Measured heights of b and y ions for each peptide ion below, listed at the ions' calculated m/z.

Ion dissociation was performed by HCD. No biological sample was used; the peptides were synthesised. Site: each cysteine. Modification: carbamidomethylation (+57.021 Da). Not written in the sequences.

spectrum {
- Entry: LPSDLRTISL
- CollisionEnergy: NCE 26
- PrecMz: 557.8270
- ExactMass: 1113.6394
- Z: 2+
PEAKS
132.102 : 3 y1, 211.144 : 9 b2
219.134 : 12 y2, 392.222 : 4 b7^2
413.203 : 2 b4, 448.764 : 5 b8^2
492.280 : 9 b9^2, 501.285 : 100 y9^2
589.367 : 2 y5, 702.451 : 6 y6
783.436 : 5 b7, 817.478 : 5 y7
896.520 : 8 b8, 904.510 : 32 y8
983.552 : 2 b9, 1001.563 : 16 y9
}

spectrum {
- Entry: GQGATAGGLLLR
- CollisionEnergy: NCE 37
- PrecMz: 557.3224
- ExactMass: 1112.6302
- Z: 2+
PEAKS
175.119 : 25 y1, 186.087 : 47 b2
243.109 : 40 b3, 288.203 : 8 y2
314.146 : 4 b4, 401.287 : 7 y3
415.194 : 2 b5, 514.371 : 4 y4
571.393 : 15 y5, 628.414 : 95 y6
699.451 : 73 y7, 800.499 : 86 y8
871.536 : 22 y9, 928.557 : 100 y10
}

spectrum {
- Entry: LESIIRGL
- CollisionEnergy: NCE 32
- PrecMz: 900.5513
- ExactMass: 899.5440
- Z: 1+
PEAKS
243.134 : 12 b2, 330.166 : 47 b3
345.224 : 12 y3, 443.250 : 33 b4
458.309 : 7 y4, 556.334 : 8 b5
658.425 : 100 y6, 712.435 : 60 b6
769.457 : 9 b7, 787.467 : 90 y7
}

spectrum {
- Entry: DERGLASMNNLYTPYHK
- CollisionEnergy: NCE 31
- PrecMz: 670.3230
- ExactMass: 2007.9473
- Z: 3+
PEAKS
147.113 : 55 y1, 245.077 : 4 b2
284.172 : 44 y2, 365.180 : 7 b7^2
447.235 : 10 y3, 487.722 : 5 b9^2
544.288 : 100 y4, 544.743 : 25 b10^2
571.283 : 23 b5, 601.285 : 22 b11^2
642.321 : 49 b6, 645.336 : 55 y5
729.353 : 60 b7, 808.399 : 83 y6
860.393 : 46 b8, 921.483 : 20 y7
947.467 : 6 y16^2, 974.436 : 45 b9
1035.526 : 13 y8, 1088.479 : 51 b10
1149.569 : 7 y9, 1201.563 : 11 b11
}

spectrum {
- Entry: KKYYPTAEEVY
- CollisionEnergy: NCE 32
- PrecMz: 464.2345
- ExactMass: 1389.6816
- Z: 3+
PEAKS
129.102 : 13 b2^2, 182.081 : 100 y1
257.197 : 5 b2, 281.150 : 2 y2
292.166 : 1 b4^2, 391.216 : 2 b6^2
420.261 : 6 b3, 426.734 : 6 b7^2
491.256 : 11 b8^2, 555.777 : 10 b9^2
583.324 : 14 b4, 680.377 : 2 b5
781.424 : 4 b6, 852.461 : 8 b7
981.504 : 12 b8, 1110.547 : 14 b9
}

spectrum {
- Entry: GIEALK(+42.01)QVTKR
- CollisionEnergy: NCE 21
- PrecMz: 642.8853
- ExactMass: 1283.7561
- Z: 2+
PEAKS
171.113 : 14 b2, 175.119 : 23 y1
300.155 : 10 b3, 303.214 : 11 y2
371.193 : 39 b4, 404.262 : 36 y3
484.277 : 15 b5, 493.311 : 67 y8^2
503.330 : 13 y4, 557.833 : 100 y9^2
631.389 : 51 y5, 654.382 : 12 b6
782.441 : 9 b7, 801.494 : 65 y6
881.509 : 31 b8, 914.578 : 34 y7
985.615 : 29 y8, 1114.658 : 22 y9
}

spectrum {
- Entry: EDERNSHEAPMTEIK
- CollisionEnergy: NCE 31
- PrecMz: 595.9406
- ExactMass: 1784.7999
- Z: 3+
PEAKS
147.113 : 48 y1, 245.077 : 8 b2
260.197 : 51 y2, 359.694 : 26 y6^2
434.681 : 48 b7^2, 490.287 : 6 y4
499.202 : 92 b8^2, 530.221 : 7 b4
534.721 : 98 b9^2, 583.247 : 7 b10^2
621.328 : 5 y5, 648.767 : 14 b11^2
699.291 : 17 b12^2, 718.380 : 100 y6
731.295 : 29 b6, 763.812 : 52 b13^2
789.417 : 41 y7, 820.354 : 6 b14^2
868.354 : 7 b7, 918.460 : 27 y8
997.397 : 13 b8, 1068.434 : 24 b9
}

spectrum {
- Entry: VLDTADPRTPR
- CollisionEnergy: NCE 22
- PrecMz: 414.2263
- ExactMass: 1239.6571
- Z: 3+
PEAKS
213.160 : 8 b2, 313.690 : 100 y5^2
328.187 : 2 b3, 457.246 : 7 y8^2
514.760 : 73 y9^2, 571.302 : 21 y10^2
615.298 : 4 b6
}

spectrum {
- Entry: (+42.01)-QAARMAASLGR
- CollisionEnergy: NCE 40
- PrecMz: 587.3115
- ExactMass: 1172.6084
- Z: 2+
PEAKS
175.119 : 100 y1, 232.140 : 14 y2
242.114 : 73 b2, 313.151 : 19 b3
345.224 : 11 y3, 432.257 : 22 y4
466.758 : 7 y9^2, 469.252 : 20 b4
502.277 : 9 y10^2, 503.294 : 33 y5
574.331 : 62 y6, 600.292 : 11 b5
671.329 : 12 b6, 705.371 : 73 y7
742.366 : 28 b7, 829.398 : 52 b8
942.483 : 13 b9, 999.504 : 19 b10
}

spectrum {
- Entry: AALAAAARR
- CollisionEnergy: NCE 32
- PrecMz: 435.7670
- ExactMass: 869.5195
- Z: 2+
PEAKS
143.081 : 17 b2, 175.119 : 100 y1
256.166 : 55 b3, 308.188 : 16 y6^2
327.203 : 11 b4, 364.730 : 60 y7^2
400.248 : 28 y8^2, 473.294 : 11 y4
544.331 : 16 y5, 615.369 : 61 y6
696.415 : 13 b8
}

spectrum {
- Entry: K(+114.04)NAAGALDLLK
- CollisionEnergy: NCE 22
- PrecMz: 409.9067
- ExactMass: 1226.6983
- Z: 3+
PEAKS
147.113 : 8 y1, 214.616 : 6 b3^2
250.135 : 4 b4^2, 260.197 : 7 y2
301.200 : 9 y5^2, 336.718 : 7 y6^2
357.188 : 16 b2, 365.229 : 6 y7^2
373.281 : 7 y3, 400.747 : 3 y8^2
428.225 : 67 b3, 488.308 : 32 y4
499.262 : 8 b4, 556.284 : 16 b5
601.392 : 36 y5, 627.321 : 16 b6
672.429 : 13 y6, 729.451 : 100 y7
800.488 : 12 y8
}